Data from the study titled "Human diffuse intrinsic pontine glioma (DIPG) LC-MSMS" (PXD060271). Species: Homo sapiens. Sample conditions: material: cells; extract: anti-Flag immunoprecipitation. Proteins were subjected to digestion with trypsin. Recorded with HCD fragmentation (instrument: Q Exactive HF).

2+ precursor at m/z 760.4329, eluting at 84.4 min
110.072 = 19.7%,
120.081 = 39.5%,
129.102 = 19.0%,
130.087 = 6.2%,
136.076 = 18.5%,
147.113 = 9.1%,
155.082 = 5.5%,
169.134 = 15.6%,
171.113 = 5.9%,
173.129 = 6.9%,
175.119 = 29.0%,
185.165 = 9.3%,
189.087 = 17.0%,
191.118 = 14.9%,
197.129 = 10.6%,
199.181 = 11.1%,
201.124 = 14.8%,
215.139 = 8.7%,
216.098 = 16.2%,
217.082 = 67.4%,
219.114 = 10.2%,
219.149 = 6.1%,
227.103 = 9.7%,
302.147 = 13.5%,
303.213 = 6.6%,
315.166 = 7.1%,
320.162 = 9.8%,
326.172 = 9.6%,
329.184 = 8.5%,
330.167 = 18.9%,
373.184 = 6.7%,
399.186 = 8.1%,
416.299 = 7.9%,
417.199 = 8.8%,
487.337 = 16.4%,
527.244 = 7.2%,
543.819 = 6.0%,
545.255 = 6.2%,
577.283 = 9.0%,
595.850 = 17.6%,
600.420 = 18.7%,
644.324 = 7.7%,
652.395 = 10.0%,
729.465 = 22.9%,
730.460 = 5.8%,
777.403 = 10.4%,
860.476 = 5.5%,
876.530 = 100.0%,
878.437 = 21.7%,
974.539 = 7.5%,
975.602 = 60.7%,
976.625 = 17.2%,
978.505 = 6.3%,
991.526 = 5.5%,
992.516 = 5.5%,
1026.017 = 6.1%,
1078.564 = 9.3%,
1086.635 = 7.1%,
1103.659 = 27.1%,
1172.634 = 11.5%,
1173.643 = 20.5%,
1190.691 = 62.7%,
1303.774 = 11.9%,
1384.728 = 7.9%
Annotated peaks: 175.119 [y1], 303.213 [y2], 416.299 [y3], 487.337 [y4], 600.420 [y5], 729.465 [y6], 876.530 [y7], 975.602 [y8], 1103.659 [y9], 1190.691 [y10], 595.850 [y10^2], 1303.774 [y11], 652.395 [y11^2], 217.082 [b2], 330.167 [b3], 417.199 [b4], 545.255 [b5], 644.324 [b6], 1086.635 [y9-17], 543.819 [y9-17^2], 399.186 [b4-18], 527.244 [b5-18], 189.087 [a2], 173.129 [IS-28 internal], 201.124 [IS internal], 216.098 [SQ internal], 315.166 [SQV internal], 329.184 [ISQ internal], 120.081 [imm F]
First choice: SEISQVFEIALKR (secure)
Chemical formula: C68H114N18O21 | Monoisotopic mass: 1518.8406 Da | Error: +7.0 ppm | Backbone bonds with an ion: 11 of 12 | Taxon: Homo sapiens | Residues whose order the peaks leave open: S1-E2